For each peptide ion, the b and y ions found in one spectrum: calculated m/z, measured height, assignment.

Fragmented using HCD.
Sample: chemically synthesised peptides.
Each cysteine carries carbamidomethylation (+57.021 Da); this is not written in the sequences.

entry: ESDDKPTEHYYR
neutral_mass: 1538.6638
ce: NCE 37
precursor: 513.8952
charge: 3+
mz_values: [175.119,217.082,319.656,338.182,384.177,434.701,447.136,483.227,501.246,547.275,575.231,604.788,638.305,662.302,672.284,705.818,767.347,773.331,868.395,902.374,965.448,1093.542]
intensity_values: [280,30,462,353,42,145,4,823,999,181,7,68,573,44,6,36,251,17,313,13,755,8]
ion: ["y1+","b2+","y4++","y2+","y5++","y6++","b4+","y7++","y3+","y8++","b5+","y9++","y4+","y10++","b6+","y11++","y5+","b7+","y6+","b8+","y7+","y8+"]

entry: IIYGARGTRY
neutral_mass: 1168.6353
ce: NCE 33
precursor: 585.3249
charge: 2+
mz_values: [182.081,227.175,326.680,338.182,390.239,390.709,439.230,447.260,472.241,494.788,496.251,528.783,652.353,674.398,731.420,780.411,832.468,943.474]
intensity_values: [260,999,33,57,52,236,40,167,351,768,376,351,21,113,23,199,87,259]
ion: ["y1+","b2+","y5++","y2+","b3+","y7++","y3+","b4+","y8++","b9++","y4+","y9++","y5+","b6+","b7+","y7+","b8+","y8+"]

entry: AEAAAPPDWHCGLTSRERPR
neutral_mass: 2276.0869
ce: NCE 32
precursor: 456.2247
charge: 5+
mz_values: [175.119,201.087,272.124,272.172,343.161,411.216,456.902,507.794,518.928,536.305,557.271,589.622,608.304,616.320,621.973,684.849,777.889,835.402,883.929]
intensity_values: [89,489,165,39,51,153,108,21,257,116,182,999,71,417,551,235,157,104,204]
ion: ["y1+","b2+","b3+","y2+","b4+","y10+++","y11+++","y8++","y12+++","y9++","y13+++","y14+++","b7+","y10++","y15+++","y11++","y12++","y13++","y14++"]

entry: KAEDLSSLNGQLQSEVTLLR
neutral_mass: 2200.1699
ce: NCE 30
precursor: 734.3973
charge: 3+
mz_values: [175.119,200.139,201.147,288.203,301.205,329.182,366.182,401.287,422.724,444.209,473.272,479.746,502.335,508.256,529.814,557.293,572.286,593.843,601.403,622.354,628.828,644.325,679.375,692.857,730.446,736.373,800.894,817.478,844.441,945.536,958.484,1015.505,1058.620,1143.564,1186.679,1243.700,1256.648,1357.743,1384.707]
intensity_values: [165,27,5,163,4,84,10,161,21,98,52,54,433,258,33,222,87,6,387,5,125,151,8,13,301,29,6,999,237,608,123,72,281,263,23,34,92,16,18]
ion: ["y1+","b2+","y3++","y2+","y5++","b3+","b7++","y3+","b8++","b4+","y8++","b9++","y4+","b10++","y9++","b5+","b11++","y10++","y5+","y11++","b12++","b6+","y12++","b13++","y6+","b14++","b15++","y7+","b8+","y8+","b9+","b10+","y9+","b11+","y10+","y11+","b12+","y12+","b13+"]

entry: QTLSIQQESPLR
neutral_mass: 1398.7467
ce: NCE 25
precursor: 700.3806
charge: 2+
mz_values: [175.119,230.114,288.203,343.198,385.256,429.227,430.230,472.288,485.769,529.285,543.314,585.828,601.330,636.351,671.372,729.389,799.431,857.448,928.473,970.532,1015.505,1057.564,1170.648,1225.642,1271.695]
intensity_values: [111,390,19,149,407,93,116,489,62,81,62,127,337,51,49,595,20,999,27,260,19,552,334,10,34]
ion: ["y1+","b2+","y2+","b3+","y3+","y7++","b4+","y4+","y8++","y9++","b5+","y10++","y5+","y11++","b6+","y6+","b7+","y7+","b8+","y8+","b9+","y9+","y10+","b11+","y11+"]

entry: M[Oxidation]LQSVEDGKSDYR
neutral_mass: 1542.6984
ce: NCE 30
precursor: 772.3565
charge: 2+
mz_values: [175.119,261.127,338.182,389.185,453.209,476.217,540.241,575.286,578.267,642.297,668.336,698.839,704.328,725.358,819.355,840.385,969.427,1068.496,1155.528,1206.531,1283.586,1396.670]
intensity_values: [41,204,999,326,38,56,110,34,53,162,31,71,57,303,36,207,531,222,608,238,219,13]
ion: ["y1+","b2+","y2+","b3+","y3+","b4+","y4+","b5+","y10++","y11++","y5+","y12++","b6+","y6+","b7+","y7+","y8+","y9+","y10+","b11+","y11+","y12+"]

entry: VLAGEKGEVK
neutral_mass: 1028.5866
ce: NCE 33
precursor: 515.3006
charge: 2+
mz_values: [147.113,213.160,246.181,409.224,465.766,560.340,746.404,784.420,817.441,883.488,930.525]
intensity_values: [339,424,118,395,463,101,258,172,999,126,102]
ion: ["y1+","b2+","y2+","y8++","y9++","y5+","y7+","b8+","y8+","b9+","y9+"]

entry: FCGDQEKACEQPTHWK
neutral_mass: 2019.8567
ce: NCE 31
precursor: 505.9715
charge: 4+
mz_values: [147.113,308.106,333.192,334.679,365.128,468.698,470.251,480.155,543.245,548.713,571.299,571.927,578.764,613.234,625.270,625.591,642.811,668.352,707.333,737.256,828.875,857.386,865.351,925.453,936.388,1085.483,1156.520]
intensity_values: [129,300,310,265,19,28,227,77,24,99,147,60,27,72,182,170,65,999,72,26,59,59,21,52,30,34,33]
ion: ["y1+","b2+","y2+","y5++","b3+","b8++","y3+","b4+","y8++","b9++","y4+","y14+++","y9++","b10++","y15+++","b15+++","y10++","y5+","y11++","b6+","y13++","y14++","b7+","y7+","b8+","y8+","y9+"]

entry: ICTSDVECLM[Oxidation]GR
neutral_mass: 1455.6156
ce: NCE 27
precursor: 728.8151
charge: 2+
mz_values: [175.119,232.140,274.122,375.170,379.176,462.202,492.260,577.229,592.258,652.291,672.273,676.297,781.333,805.340,880.402,995.428,1082.460,1183.508,1343.539]
intensity_values: [49,105,621,93,132,22,67,70,33,276,202,25,489,22,232,205,472,999,79]
ion: ["y1+","y2+","b2+","b3+","y3+","b4+","y4+","b5+","y10++","y5+","y11++","b6+","y6+","b7+","y7+","y8+","y9+","y10+","y11+"]